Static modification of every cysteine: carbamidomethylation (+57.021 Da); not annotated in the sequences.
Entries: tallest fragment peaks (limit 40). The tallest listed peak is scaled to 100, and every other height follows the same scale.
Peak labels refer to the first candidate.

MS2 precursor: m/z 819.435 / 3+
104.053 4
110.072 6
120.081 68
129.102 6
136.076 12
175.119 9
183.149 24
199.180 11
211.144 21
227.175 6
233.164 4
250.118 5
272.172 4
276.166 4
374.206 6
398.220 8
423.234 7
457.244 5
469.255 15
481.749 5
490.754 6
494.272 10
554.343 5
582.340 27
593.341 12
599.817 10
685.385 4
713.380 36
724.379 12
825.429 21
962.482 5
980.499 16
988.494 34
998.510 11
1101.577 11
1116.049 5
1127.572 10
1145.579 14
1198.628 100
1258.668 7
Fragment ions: 175.119 = y1 +R; 276.166 = y2 +T; 423.234 = y3 +F; 494.272 = y4 +A; 593.341 = y5 +V; 724.379 = y6 +M; 825.429 = y7 +T; 988.494 = y8 +Y; 1101.577 = y9 +L; 1198.628 = y10 +P; 599.817 = y10(2+); 398.220 = b3 +FLH; 469.255 = b4 +A; 582.340 = b5 +I; 713.380 = b6 +M; 998.510 = b9 +PST; 1145.579 = b10 +F; 1258.668 = b11 +I; 980.499 = b9-18; 490.754 = b9-18(2+); 1127.572 = b10-18; 233.164 = a2; 554.343 = a5; 685.385 = a6; 183.149 = internal IP-28; 211.144 = internal IP; 374.206 = internal PLY; 104.053 = Imm-M; 110.072 = Imm-H; 120.081 = Imm-F; 136.076 = Imm-Y
Candidate: FLHAIMPSTFIPLYTMVAFTR - very high
Modified residues: none
Bond coverage: 16 of 20
Source protein: Kynurenine 3-monooxygenase (Kmo, Q91WN4)
Location: 385-405
Organism: Mus musculus

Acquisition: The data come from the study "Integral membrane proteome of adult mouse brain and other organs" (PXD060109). The sample was taken from Mus musculus. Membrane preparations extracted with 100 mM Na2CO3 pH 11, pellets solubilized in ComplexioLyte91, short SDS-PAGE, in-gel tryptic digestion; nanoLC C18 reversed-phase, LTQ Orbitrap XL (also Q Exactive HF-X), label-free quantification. Recorded for this sample: genotype: wild type; material: kidney; extract: integral membrane fraction (carbonate-extracted); time: adult. Enzyme used for proteolysis: trypsin.